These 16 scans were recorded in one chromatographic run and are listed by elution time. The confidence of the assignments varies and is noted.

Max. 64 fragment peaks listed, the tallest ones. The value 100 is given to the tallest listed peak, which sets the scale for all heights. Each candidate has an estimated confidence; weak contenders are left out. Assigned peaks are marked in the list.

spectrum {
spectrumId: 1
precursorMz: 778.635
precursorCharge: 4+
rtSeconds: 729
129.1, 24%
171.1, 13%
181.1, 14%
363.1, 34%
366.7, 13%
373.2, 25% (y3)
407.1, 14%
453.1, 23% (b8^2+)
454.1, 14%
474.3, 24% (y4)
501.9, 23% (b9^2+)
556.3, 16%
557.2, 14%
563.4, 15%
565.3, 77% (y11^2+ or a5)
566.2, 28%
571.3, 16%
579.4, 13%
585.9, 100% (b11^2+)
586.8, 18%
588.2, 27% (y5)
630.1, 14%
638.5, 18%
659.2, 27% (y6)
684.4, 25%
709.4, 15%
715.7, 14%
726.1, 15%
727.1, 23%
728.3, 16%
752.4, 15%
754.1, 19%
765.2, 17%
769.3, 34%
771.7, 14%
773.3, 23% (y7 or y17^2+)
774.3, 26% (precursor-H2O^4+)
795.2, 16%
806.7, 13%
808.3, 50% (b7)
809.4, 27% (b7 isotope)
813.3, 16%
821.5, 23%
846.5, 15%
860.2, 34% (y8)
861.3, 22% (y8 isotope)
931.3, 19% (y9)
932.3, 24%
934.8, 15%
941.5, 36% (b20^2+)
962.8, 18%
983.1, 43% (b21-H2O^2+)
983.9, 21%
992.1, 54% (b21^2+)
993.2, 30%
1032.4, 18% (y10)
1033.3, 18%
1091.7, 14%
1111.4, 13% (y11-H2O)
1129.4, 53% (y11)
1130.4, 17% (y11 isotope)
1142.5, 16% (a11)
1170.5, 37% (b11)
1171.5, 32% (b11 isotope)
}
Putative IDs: {"NKPRPSQPPPAPPSN(+0.98)GSGGGTPTASNANTPTR": "98%"}
Modified residues: deamidation on N15
Backbone bonds with an ion: 13 of 31
Residues whose order the peaks leave open: N1-Q7, P10-A11, P12-G20, S25-N26, P30-R32

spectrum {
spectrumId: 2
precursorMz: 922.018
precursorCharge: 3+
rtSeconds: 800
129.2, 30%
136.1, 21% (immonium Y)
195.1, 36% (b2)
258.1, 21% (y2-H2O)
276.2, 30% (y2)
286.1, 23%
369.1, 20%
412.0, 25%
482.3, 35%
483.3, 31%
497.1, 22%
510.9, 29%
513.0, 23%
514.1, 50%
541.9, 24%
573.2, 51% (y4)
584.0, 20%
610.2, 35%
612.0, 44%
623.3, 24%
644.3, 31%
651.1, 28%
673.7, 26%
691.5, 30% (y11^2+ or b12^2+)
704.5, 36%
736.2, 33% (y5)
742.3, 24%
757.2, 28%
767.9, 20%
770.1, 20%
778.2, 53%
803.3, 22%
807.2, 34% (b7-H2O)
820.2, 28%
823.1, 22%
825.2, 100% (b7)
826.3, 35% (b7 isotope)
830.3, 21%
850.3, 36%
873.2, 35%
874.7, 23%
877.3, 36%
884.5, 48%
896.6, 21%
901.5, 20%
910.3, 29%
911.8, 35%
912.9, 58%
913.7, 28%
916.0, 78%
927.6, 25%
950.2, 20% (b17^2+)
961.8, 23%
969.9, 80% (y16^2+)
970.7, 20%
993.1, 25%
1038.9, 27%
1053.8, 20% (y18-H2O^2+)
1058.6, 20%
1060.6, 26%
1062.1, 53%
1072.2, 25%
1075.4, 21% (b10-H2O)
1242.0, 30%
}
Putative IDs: {"HGEEWGEPGNC(+57.02)EAGDNC(+57.02)QYC(+57.02)HTR with an M+1 precursor": "80%"}

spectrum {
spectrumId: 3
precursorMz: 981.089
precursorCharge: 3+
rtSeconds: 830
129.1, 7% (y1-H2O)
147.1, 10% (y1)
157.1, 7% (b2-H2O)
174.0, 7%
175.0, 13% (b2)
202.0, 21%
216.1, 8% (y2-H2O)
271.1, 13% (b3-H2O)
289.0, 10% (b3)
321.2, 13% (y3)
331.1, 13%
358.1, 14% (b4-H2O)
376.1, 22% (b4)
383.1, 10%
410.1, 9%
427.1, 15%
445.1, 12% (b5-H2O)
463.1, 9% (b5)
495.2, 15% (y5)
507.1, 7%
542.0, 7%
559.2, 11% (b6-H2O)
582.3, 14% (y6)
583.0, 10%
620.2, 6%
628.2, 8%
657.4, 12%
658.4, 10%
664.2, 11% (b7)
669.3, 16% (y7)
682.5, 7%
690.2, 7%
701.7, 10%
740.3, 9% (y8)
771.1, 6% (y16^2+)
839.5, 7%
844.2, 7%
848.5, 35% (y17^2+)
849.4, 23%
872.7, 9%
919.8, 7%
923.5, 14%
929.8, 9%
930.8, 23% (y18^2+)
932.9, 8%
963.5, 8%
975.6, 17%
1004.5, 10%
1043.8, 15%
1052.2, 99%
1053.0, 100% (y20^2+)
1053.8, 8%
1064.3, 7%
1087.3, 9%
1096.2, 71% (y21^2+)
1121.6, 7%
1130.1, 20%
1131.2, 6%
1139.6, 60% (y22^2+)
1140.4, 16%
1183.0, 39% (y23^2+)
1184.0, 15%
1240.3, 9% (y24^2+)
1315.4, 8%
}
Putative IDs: {"SSNSSNSSSPFYRPEPSSSTN(+0.98)ASSSSSSK": "90%"}
Modified residues: deamidation on N21
Backbone bonds with an ion: 17 of 28
Taxon: Drosophila melanogaster
Residues whose order the peaks leave open: P10-F11, P14-N21

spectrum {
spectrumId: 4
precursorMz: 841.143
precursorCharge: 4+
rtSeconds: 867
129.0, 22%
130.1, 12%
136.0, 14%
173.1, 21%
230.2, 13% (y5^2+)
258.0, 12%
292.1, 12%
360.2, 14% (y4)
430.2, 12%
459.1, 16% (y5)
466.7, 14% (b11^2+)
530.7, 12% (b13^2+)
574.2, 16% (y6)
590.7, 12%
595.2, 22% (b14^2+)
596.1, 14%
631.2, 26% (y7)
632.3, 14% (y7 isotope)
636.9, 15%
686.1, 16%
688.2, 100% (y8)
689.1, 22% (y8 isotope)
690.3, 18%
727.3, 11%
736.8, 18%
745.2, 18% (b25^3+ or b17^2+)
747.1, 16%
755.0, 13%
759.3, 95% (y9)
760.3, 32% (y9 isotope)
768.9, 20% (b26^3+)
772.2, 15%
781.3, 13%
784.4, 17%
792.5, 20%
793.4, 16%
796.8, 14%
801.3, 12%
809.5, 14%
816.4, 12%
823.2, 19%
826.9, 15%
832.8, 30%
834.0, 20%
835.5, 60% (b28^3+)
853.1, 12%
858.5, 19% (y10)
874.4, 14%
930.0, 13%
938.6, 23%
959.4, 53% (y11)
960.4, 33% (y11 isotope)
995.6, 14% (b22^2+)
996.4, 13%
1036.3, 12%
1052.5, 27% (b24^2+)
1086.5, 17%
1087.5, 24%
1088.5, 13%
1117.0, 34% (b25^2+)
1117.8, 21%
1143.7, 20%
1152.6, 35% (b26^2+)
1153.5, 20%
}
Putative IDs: {"KSASSTGANAGAGEDGKADAQN(+0.98)GGEAVTVAGGDVGGAR": "55%", "KSASSTGAN(+0.98)AGAGEDGKADAQNGGEAVTVAGGDVGGAR": "30%", "KSASSTGANAGAGEDGKADAQ(+0.98)NGGEAVTVAGGDVGGAR": "5%"}
The peaks do not settle the modification site.
Taxon: Drosophila melanogaster

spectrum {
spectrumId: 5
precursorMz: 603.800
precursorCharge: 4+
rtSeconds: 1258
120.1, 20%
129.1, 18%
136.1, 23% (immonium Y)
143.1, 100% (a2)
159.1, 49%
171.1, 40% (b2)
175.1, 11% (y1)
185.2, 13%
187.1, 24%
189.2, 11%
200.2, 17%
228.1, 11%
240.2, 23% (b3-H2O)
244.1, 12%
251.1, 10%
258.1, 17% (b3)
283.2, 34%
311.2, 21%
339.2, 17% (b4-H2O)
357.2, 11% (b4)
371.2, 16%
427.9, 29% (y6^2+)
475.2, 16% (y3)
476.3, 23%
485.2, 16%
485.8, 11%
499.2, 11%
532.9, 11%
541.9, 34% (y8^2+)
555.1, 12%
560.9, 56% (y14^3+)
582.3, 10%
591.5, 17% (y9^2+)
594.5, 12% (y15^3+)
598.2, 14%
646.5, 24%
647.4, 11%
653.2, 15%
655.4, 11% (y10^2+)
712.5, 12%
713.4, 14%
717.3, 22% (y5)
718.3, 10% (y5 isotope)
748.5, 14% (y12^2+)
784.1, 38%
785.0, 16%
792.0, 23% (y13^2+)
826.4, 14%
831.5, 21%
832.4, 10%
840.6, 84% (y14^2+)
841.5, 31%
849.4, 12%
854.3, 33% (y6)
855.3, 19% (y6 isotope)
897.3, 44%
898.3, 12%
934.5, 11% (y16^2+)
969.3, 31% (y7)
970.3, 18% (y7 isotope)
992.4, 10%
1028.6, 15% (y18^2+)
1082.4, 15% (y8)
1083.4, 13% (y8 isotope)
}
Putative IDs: {"GISVSTSTPSADQVLN(+0.98)HLEHYR": "90%"}
Modified residues: deamidation on N16
Backbone bonds with an ion: 16 of 21
Taxon: Drosophila melanogaster
Residues whose order the peaks leave open: G1-I2, S5-T6, A11-D12, L18-E19, H20-Y21

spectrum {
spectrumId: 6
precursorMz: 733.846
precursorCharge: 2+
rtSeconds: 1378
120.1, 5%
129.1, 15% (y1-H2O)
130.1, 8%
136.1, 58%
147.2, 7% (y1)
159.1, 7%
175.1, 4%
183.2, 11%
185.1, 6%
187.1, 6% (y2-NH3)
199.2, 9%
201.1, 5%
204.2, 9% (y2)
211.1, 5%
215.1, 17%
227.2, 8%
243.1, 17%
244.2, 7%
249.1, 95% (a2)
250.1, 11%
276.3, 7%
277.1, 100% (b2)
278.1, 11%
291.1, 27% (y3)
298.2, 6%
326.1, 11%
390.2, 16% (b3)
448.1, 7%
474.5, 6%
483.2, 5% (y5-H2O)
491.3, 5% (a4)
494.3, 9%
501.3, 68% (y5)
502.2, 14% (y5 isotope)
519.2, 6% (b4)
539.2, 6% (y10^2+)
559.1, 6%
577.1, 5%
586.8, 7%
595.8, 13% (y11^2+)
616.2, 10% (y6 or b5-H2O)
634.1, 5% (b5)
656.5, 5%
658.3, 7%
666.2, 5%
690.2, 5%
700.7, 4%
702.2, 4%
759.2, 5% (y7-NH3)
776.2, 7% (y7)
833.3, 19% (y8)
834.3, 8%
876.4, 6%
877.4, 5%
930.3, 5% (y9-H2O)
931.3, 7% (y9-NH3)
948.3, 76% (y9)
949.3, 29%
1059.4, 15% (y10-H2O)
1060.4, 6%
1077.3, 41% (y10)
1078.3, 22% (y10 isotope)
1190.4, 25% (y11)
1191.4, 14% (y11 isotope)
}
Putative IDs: {"YLLEN(+0.98)GC(+57.02)DPISGK": "98%"}
Modified residues: deamidation on N5 and carbamidomethylation on C7
Backbone bonds with an ion: 9 of 12
Taxon: Drosophila melanogaster
Residues whose order the peaks leave open: Y1-L2, C7-D8, P9-I10

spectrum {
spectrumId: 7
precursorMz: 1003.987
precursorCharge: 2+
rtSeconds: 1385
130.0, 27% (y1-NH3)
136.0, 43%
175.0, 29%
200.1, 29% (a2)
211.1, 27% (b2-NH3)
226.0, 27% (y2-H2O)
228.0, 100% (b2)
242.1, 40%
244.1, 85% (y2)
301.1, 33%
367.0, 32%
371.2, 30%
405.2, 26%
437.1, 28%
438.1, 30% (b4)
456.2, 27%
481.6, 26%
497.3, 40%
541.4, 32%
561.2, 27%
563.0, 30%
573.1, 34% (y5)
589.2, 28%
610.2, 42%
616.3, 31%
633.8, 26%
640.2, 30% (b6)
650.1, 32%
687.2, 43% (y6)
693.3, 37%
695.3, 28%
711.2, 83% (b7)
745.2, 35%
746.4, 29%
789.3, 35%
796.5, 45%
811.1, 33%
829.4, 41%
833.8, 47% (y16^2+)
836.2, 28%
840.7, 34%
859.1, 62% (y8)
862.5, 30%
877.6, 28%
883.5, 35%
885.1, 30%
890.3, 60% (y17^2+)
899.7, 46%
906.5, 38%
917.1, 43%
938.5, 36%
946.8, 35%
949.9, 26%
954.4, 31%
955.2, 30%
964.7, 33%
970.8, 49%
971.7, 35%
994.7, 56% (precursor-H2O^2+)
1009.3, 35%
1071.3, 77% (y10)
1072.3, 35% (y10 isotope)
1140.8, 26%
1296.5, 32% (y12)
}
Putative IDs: {"LNLPDSAPQPN(+0.98)GDNELSPK": "95%"}
Modified residues: deamidation on N11
Backbone bonds with an ion: 10 of 18
Taxon: Drosophila melanogaster
Residues whose order the peaks leave open: L1-N2, D5-S6, P8-Q9, P10-N11, G12-D13, E15-S17, P18-K19

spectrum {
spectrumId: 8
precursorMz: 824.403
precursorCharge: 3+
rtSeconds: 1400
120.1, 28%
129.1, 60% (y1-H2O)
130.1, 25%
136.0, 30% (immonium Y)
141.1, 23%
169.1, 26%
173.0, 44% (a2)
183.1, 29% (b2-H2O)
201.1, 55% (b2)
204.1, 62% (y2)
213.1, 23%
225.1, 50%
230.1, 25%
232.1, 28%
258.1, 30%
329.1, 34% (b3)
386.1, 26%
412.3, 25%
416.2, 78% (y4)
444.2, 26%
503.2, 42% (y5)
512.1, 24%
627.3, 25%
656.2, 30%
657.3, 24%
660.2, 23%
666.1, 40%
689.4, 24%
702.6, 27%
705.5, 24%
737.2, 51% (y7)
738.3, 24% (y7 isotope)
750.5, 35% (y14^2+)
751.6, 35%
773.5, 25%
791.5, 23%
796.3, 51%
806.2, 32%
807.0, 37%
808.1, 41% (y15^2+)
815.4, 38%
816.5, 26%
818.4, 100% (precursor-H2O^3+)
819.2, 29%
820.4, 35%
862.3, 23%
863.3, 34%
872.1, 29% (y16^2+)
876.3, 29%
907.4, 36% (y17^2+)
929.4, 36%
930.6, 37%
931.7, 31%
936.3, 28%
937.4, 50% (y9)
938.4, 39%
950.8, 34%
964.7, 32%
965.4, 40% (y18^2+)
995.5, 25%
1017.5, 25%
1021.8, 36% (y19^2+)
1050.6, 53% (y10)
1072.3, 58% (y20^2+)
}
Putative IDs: {"AEQTLDAQN(+0.98)GKYTLSIAYSPDGK": "90%"}
Modified residues: deamidation on N9
Backbone bonds with an ion: 14 of 22
Taxon: Drosophila melanogaster
Residues whose order the peaks leave open: A1-E2, G10-T13, S15-I16, A17-Y18, P20-D21, G22-K23

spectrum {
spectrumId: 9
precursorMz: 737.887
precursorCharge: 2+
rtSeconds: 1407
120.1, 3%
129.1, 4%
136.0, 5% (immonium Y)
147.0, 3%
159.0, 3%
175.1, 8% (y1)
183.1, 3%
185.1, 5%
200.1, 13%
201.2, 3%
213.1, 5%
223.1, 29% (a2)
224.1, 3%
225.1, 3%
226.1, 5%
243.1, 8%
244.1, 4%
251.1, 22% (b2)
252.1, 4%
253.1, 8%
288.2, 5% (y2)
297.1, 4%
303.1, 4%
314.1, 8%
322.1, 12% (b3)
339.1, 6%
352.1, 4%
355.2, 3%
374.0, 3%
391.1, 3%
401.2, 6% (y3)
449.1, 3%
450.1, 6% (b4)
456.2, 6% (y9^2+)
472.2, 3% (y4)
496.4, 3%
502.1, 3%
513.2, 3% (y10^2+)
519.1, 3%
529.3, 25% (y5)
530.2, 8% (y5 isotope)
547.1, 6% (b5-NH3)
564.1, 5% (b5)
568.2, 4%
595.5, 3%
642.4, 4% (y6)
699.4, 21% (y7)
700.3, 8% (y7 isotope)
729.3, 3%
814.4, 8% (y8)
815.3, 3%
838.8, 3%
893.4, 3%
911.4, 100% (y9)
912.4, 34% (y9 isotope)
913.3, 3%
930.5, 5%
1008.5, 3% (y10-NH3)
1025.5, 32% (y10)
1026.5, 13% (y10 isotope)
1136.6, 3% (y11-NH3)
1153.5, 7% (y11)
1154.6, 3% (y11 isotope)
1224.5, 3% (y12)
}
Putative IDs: {"SYAQNPN(+0.98)GIGALIR": "98%"}
Modified residues: deamidation on N7
Backbone bonds with an ion: 12 of 13
Taxon: Drosophila melanogaster
Residues whose order the peaks leave open: S1-Y2

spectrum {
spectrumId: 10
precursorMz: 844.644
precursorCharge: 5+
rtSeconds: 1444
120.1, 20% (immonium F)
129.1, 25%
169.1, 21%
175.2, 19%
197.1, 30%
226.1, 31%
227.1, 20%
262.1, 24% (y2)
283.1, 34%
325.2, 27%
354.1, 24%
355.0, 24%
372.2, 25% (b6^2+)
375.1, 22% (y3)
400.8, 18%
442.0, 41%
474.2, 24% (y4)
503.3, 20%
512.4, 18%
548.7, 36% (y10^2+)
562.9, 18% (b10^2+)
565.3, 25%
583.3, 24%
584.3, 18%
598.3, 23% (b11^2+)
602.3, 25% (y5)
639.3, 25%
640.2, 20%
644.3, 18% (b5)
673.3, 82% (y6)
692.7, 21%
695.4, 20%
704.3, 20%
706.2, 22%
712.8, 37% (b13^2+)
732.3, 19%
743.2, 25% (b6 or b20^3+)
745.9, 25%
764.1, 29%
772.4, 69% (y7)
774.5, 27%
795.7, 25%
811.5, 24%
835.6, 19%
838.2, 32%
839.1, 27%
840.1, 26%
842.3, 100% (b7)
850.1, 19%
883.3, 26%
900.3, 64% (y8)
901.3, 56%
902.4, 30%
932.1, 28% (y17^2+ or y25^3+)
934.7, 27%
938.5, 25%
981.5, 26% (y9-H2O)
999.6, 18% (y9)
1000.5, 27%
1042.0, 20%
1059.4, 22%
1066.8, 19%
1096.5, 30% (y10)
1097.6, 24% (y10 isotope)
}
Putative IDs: {"LHQHQVVPGQATQPQQSFSQQKPIDPTDPVQVAQVLSR with an M+2 precursor": "90%"}
Modified residues: none
Backbone bonds with an ion: 15 of 37
Taxon: Drosophila melanogaster
Residues whose order the peaks leave open: L1-Q5, P8-Q10, T12-Q13, P14-D28, S37-R38

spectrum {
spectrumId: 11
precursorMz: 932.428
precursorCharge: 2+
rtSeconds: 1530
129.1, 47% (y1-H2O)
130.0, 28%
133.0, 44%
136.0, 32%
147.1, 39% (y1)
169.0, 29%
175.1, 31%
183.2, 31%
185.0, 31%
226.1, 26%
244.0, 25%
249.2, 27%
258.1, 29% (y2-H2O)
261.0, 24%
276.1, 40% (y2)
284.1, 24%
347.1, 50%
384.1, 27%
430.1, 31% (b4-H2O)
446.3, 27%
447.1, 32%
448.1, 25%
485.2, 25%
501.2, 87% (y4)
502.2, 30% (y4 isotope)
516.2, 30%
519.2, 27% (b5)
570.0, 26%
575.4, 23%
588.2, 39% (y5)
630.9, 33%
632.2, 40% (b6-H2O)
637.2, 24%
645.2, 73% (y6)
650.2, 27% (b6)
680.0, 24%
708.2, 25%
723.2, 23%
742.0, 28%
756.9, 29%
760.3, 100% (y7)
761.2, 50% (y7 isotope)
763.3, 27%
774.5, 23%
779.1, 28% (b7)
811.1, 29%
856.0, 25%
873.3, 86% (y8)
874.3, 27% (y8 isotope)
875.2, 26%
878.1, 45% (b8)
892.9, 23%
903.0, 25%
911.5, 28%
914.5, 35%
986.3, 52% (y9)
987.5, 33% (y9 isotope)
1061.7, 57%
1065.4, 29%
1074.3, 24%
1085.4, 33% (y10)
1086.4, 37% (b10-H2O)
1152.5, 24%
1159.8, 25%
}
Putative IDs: {"TAC(+57.02)DAMEVLLN(+0.98)GSPQEK": "99%"}
Modified residues: carbamidomethylation on C3 and deamidation on N11
Backbone bonds with an ion: 11 of 16
Taxon: Drosophila melanogaster
Residues whose order the peaks leave open: T1-A5, P14-Q15

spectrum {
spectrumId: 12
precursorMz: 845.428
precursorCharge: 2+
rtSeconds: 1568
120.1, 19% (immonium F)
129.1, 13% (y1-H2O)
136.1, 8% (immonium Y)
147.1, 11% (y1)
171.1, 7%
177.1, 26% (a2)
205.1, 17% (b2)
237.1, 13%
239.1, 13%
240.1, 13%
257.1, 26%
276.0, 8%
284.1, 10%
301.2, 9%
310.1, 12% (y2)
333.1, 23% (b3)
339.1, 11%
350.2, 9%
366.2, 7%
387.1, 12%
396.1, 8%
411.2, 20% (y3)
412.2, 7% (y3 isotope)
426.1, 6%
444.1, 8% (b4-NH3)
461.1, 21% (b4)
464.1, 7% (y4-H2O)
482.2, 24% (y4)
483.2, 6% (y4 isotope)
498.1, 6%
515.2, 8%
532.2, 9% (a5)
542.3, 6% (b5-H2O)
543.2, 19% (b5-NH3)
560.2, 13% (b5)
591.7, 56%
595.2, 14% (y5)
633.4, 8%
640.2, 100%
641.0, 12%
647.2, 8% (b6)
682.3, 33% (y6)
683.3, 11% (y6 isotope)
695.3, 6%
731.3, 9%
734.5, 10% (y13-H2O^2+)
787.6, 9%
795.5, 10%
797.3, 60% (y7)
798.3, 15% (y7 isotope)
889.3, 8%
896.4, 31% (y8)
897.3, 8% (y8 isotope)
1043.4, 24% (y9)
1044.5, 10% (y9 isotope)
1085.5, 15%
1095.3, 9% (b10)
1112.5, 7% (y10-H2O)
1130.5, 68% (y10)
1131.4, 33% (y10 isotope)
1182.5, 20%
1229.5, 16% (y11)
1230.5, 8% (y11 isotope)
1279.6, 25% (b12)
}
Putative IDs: {"GFQQVSFVN(+0.98)SIATYK": "98%"}
Modified residues: deamidation on N9
Backbone bonds with an ion: 13 of 14
Taxon: Drosophila melanogaster
Residues whose order the peaks leave open: G1-F2

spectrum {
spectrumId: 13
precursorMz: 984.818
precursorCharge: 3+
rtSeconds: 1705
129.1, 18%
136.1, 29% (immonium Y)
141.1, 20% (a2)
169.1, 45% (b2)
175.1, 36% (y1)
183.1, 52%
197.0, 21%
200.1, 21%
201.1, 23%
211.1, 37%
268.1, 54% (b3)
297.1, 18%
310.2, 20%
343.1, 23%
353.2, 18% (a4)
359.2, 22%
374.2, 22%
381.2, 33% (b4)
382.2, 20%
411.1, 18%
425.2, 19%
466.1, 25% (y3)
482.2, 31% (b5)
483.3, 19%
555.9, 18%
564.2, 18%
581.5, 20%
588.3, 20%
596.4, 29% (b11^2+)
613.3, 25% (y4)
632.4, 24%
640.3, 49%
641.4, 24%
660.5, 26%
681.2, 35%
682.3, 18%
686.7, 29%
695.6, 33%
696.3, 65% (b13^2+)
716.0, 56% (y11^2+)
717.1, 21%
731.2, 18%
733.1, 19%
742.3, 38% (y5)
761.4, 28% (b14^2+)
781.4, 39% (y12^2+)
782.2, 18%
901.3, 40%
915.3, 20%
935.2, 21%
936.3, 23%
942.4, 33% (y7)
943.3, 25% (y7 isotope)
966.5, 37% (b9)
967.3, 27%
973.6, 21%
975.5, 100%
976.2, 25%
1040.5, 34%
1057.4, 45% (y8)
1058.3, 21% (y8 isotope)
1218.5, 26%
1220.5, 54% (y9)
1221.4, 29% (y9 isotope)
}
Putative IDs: {"APVLTPSHYPQAQMPIYDTVEFYQR with an M+1 precursor": "98%"}
Modified residues: none
Backbone bonds with an ion: 15 of 24
Taxon: Drosophila melanogaster
Residues whose order the peaks leave open: A1-P2, P6-Y9, P10-Q11, A12-Q13, P15-I16, T19-V20, Y23-Q24

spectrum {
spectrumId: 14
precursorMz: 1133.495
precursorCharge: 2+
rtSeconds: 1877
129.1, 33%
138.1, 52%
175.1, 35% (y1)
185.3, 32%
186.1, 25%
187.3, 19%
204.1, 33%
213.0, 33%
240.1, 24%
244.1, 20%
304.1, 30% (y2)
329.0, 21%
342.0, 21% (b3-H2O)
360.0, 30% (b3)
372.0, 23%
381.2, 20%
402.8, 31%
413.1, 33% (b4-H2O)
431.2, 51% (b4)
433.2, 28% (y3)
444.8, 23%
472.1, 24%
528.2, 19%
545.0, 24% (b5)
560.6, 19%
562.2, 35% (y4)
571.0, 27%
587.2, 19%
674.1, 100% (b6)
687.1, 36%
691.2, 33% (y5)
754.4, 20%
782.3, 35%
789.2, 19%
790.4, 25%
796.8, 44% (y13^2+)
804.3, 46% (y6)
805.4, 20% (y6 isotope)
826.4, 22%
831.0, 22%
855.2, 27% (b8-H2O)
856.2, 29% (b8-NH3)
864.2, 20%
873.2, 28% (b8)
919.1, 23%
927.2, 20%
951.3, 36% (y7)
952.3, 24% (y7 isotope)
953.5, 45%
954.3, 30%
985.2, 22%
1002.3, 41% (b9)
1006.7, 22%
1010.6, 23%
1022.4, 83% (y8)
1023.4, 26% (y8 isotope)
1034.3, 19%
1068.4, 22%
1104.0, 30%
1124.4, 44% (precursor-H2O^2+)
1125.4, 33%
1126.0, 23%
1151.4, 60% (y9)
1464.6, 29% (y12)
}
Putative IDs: {"C(+39.99)TDANEKAELEAFLEEEER": "70%"}

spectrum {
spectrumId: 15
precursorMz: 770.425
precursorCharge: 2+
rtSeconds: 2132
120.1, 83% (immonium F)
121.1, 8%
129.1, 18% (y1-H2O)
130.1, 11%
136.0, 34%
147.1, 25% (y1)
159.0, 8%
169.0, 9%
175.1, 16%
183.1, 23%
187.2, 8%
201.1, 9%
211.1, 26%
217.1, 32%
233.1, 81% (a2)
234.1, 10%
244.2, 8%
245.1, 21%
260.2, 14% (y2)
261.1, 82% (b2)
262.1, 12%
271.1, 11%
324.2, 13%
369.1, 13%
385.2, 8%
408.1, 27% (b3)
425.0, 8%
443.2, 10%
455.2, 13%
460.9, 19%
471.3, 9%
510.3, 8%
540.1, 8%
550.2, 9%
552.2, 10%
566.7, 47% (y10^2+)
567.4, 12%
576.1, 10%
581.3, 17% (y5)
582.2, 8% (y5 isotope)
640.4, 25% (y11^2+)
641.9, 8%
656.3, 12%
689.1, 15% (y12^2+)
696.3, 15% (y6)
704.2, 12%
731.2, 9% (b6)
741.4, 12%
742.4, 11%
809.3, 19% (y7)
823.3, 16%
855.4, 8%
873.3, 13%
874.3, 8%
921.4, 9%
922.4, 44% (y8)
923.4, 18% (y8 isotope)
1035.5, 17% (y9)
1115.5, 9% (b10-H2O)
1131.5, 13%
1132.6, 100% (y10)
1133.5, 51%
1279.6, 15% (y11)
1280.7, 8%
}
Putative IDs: {"YPFPILIN(+0.98)SSFIK": "98%"}
Modified residues: deamidation on N8
Backbone bonds with an ion: 10 of 12
Taxon: Drosophila melanogaster
Residues whose order the peaks leave open: S9-F11

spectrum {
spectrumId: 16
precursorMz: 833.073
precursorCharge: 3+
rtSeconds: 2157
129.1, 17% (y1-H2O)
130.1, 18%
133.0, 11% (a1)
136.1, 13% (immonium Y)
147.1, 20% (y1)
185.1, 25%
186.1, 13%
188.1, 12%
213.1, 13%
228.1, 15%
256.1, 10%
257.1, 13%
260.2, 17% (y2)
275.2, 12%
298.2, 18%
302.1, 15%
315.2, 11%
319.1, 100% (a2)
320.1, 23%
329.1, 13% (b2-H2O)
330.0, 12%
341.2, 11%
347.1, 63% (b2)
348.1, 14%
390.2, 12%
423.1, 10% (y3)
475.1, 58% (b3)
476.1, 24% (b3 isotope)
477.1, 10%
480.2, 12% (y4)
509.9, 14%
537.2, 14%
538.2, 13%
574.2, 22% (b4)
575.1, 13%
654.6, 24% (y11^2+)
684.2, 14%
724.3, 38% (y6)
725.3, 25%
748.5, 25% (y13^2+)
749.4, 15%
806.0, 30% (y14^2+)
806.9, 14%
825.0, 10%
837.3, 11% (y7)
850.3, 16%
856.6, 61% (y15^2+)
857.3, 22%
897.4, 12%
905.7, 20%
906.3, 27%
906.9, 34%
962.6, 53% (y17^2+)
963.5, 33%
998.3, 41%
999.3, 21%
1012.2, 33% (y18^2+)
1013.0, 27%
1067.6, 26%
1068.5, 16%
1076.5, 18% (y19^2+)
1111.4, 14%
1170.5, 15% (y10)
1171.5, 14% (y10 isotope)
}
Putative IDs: {"C(+57.02)WQVIVTN(+0.98)GMHGFELPFGYLK": "95%"}
Modified residues: carbamidomethylation on C1 and deamidation on N8
Backbone bonds with an ion: 14 of 20
Taxon: Drosophila melanogaster
Residues whose order the peaks leave open: C1-W2, I5-V6, G9-M10, G12-E14, P16-F17

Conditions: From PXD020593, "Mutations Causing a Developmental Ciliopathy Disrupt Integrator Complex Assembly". Species listed for the study: Drosophila melanogaster and Homo sapiens. The study identifies INTS13 germline variants in families with an oral-facial-digital ciliopathy and tests how they affect Integrator complex assembly. These runs are affinity pull-downs from nuclear extracts of S2 cells expressing tagged wild-type INTS13, the two patient-derived INTS13 variants, or INTS15, compared with control pull-downs, to identify co-purifying Integrator subunits. Cleaved with trypsin. Data were collected on Orbitrap Fusion. Low-resolution MS/MS; allow 0.5 m/z on fragment masses.